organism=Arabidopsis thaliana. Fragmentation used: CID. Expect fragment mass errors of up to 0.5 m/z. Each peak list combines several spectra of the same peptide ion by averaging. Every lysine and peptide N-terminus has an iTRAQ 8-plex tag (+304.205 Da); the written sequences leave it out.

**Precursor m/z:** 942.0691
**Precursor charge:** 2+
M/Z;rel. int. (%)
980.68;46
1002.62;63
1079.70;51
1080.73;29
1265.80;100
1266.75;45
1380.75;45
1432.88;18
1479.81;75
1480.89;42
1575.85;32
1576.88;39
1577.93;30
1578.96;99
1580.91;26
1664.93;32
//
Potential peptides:
1. VVDSVVVTELSK 99%
Formula: C70[13C]14H147N19[15N]2O26; Share of listed intensity explained: 67%; Bond coverage: 7 of 11; Source protein: CDGSH iron-sulfur domain-containing protein NEET (NEET, Q9FLI7); Species: Arabidopsis thaliana; Order not shown by the fragments: S4-V5, T8-S11
Assigned peaks: y6 980.68 | b7 1002.62 | y7 1079.70 | y7 isotope 1080.73 | y9 1265.80 | y9 isotope 1266.75 | y10 1380.75 | b11 1432.88 | y11 1479.81 | y11 isotope 1480.89